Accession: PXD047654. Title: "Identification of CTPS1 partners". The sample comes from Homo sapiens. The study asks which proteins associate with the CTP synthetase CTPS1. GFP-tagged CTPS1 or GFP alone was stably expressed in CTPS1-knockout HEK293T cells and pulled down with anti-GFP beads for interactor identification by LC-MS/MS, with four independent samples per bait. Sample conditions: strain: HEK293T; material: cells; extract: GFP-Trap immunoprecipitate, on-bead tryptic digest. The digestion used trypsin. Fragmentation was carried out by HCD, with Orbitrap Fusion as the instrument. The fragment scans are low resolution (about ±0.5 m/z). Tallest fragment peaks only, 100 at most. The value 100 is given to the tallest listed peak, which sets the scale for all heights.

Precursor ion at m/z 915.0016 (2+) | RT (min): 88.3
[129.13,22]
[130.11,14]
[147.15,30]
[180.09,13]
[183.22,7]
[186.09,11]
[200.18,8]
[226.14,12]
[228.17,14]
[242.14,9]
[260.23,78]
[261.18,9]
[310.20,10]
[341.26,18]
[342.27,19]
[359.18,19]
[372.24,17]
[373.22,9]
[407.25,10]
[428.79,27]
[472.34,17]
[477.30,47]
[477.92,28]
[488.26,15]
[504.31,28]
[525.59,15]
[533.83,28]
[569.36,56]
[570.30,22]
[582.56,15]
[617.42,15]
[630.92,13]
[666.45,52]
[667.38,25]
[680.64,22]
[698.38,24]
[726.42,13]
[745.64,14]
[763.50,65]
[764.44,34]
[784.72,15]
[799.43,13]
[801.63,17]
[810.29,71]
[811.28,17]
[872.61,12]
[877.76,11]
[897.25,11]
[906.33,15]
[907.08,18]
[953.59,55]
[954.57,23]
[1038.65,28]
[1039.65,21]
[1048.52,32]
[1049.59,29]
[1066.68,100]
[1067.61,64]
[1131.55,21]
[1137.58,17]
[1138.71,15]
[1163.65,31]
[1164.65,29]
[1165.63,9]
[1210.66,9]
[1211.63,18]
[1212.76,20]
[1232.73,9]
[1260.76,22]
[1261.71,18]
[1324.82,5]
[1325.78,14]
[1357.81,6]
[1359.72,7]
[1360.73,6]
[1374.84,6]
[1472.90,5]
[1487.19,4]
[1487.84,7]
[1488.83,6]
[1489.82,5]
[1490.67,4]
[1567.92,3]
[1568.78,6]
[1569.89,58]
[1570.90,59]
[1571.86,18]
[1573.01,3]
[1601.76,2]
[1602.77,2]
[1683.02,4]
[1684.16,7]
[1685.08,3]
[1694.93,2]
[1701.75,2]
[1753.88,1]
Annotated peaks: y1 +K (147.15); y2 +I (260.23); y4 +PD (472.34); y6 +PP (666.45); y7 +P (763.50); y12 (1374.84); y14++ +PF (810.29); b6 (698.38); b8 +VR (953.59); b8++ (477.30); b9 +L (1066.68); b9++ (533.83); b10 +P (1163.65); b10++ (582.56); b14 (1569.89); b15 +I (1683.02); y1-H2O (129.13); b9-H2O (1048.52); a2 (183.22); a9 (1038.65); a11 (1232.73); y5 or b5 (569.36); y11++ or b11++ (630.92); y11 or b11 (1260.76); p-H2O++ (906.33); y6 M+1 (667.38); y7 M+1 (764.44); b8 M+1 (954.57); b9 M+1 (1067.61); b14 M+1 (1570.90)
Candidates, best first:
#1 [Gln->pyro-Glu]-QVPFNEVRLPPPPDIK | very strong
Mods: cyclisation to pyroglutamate on the N-terminus | Mass error: +0.2 ppm | Share of listed intensity explained: 57% | Bonds covered: 9 of 15 | Species: Homo sapiens | Measured neutral mass: 1827.989 Da